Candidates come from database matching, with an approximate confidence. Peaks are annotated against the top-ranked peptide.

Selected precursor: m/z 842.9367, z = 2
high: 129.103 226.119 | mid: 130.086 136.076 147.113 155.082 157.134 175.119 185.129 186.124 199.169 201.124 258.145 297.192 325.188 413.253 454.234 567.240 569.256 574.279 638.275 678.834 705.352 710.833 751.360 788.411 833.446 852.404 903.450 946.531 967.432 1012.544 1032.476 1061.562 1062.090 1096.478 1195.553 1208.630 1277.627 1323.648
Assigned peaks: [(175.119, "y1"), (413.253, "b4"), (638.275, "y4-NH3"), (833.446, "y6-CH4SO"), (946.531, "y7-CH4SO"), (1012.544, "b9-H2O")]
Call: IGKNFDLKNFWM(+15.99)R [60%]

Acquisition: Taxonomy: Nitrospira moscoviensis. Sample details: strain: M-1; genome: NZ_CP011801.1; material: cells; medium: NOB mineral salts medium with nitrite; setting: membrane bioreactor, steady state; extract: membrane protein fraction (DDM solubilised). The digestion used trypsin. The mass spectrometer used for acquisition was Q Exactive.